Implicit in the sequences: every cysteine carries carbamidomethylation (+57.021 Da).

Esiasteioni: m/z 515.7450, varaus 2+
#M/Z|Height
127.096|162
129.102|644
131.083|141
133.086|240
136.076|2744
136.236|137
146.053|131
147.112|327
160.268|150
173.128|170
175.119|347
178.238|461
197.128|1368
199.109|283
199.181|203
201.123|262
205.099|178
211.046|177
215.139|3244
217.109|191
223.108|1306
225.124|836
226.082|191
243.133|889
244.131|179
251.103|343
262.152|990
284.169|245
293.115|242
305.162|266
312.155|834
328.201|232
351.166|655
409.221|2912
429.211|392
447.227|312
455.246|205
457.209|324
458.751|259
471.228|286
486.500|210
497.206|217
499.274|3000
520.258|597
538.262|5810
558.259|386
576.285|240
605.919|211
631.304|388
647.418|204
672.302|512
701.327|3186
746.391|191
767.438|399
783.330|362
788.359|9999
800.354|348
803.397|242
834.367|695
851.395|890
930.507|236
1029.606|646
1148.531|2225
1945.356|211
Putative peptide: ELSYEFSR (secure, 99%)
Formula: C46H67N11O16
Precursor error: -1.2 ppm
Matched intensity: 64%
Cleavages seen: 6 of 7
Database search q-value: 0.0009
Measured neutral mass: 1029.475 Da
Ions assigned:
788.359  y6+
538.262  y4+
215.139  a2+
701.327  y5+
409.221  y3+
136.076  immonium Y
223.108  internal SY-CO
262.152  y2+
243.133  b2+
225.124  b2-H2O+
312.155  b3-H2O+
351.166  y5++
520.258  y4-H2O+
175.119  y1+
251.103  internal SY
201.123  internal LS
293.115  internal YE
173.128  internal LS-CO

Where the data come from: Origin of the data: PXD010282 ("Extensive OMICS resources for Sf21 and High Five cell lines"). The study covers Spodoptera frugiperda and Trichoplusia ni. The sample: strain: High Five; material: cells; extract: tryptic peptides, high pH reversed-phase prefractionated; method: MaxQuant Andromeda peak list, HCD FTMS. Protease for the digest: trypsin. Note that fragments of known charge are reported as if singly charged.